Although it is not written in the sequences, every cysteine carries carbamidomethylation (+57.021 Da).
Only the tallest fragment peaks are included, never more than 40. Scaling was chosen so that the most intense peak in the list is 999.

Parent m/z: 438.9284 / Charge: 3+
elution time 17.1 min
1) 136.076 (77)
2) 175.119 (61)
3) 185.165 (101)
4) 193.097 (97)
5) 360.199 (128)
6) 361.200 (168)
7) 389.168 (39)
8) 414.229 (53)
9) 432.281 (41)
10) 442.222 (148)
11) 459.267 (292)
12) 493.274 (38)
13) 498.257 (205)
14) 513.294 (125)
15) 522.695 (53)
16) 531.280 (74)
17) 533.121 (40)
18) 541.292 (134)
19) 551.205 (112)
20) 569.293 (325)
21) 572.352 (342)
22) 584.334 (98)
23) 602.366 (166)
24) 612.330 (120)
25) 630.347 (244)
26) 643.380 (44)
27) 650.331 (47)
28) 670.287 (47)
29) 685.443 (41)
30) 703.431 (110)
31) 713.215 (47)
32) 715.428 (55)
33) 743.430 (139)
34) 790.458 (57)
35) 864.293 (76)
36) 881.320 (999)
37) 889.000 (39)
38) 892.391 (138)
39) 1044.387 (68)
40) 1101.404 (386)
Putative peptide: KISSDVIIVANR (confidence 99%)
Modified residues: none
Explained intensity: 27%
Bond coverage: 6 of 11
Source protein: 40S ribosomal protein S7 (PPAR00522_LOCUS22298, A0A7S0YU64)
Protein positions: 86-97
Measured neutral mass: 1313.763 Da
Order not fixed by the main ion series: K1-D5, A10-N11
Fragment ions: 572.352 is y5 | 459.267 is y4 | 630.347 is b6 | 743.430 is b7 | 360.199 is y3 | 612.330 is b6-H2O | 531.280 is b5 | 175.119 is y1 | 685.443 is y6 | 389.168 is internal-SSDV

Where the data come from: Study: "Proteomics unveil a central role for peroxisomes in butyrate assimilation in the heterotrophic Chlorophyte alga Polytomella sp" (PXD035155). The sample was sourced from Polytomella sp. SAG 198.80. Recorded for this sample: strain: SAG 198.80; material: cells; medium: HBP medium with butyrate (1 gC/L); time: exponential growth phase. Peptides were generated by digestion with trypsin. The spectra were recorded on Q Exactive HF.